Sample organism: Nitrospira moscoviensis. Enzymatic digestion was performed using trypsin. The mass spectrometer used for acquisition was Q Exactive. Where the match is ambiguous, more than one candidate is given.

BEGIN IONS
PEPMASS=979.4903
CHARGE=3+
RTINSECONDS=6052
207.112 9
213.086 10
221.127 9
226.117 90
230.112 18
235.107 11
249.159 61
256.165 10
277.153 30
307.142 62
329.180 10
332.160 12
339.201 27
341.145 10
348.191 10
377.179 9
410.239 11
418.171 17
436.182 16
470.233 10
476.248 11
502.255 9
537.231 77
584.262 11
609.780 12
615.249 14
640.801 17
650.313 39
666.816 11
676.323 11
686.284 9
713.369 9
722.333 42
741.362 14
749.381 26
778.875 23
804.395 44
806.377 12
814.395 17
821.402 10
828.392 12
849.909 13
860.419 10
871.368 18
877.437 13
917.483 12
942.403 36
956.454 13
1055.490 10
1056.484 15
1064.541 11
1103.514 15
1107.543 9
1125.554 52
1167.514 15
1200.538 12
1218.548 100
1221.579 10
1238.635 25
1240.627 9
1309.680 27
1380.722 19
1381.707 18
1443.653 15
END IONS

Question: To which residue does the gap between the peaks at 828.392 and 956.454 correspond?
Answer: Subtraction gives 128.062, which matches the residue mass of glutamine (Q) (128.059).

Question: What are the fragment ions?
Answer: internal DP = 213.086 | internal PQ = 226.117 | internal TQ = 230.112 | a2 = 249.159 | internal LAA = 256.165 | b2 = 277.153 | y2 = 307.142 | internal TQV = 329.180 | internal PQL = 339.201 | internal DPQ = 341.145 | b3 = 348.191 | internal FTQ = 377.179 | internal PQLA = 410.239 | y3-H2O = 418.171 | y3 = 436.182 | internal FTQV = 476.248 | y4 = 537.231 | b11^2 = 609.780 | y5 = 650.313 | a7 = 713.369 | b13^2 = 722.333 | b7 = 741.362 | y6 = 749.381 | b14^2 = 778.875 | b15^2 = 814.395 | b8 = 828.392 | b16^2 = 849.909 | y7-NH3 = 860.419 | y7 = 877.437 | y16^2 = 917.483 | b9 = 956.454 | b10 = 1103.514 | y9-H2O = 1107.543 | y9 = 1125.554 | b11-H2O = 1200.538 | b11 = 1218.548 | y10 = 1238.635 | y11 = 1309.680 | y12 = 1380.722 | b13 = 1443.653

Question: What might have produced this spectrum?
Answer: YIAGQAHSQFDPQLAALFTQVITEC(cam)K
Assignment confidence: 99%
Could also be: none found

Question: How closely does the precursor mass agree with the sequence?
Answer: Theoretical m/z = 979.4919, thus error = -1.6 ppm.

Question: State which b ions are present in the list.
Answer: b2, b3, b7, b8, b9, b10, b11, b13, b14, b15 and b16.

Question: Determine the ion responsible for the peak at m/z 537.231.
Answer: m/z: 537.231 | Ion: y4 | Description: the last 4 residues (TECK), charge 1+

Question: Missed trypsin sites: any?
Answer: No, none.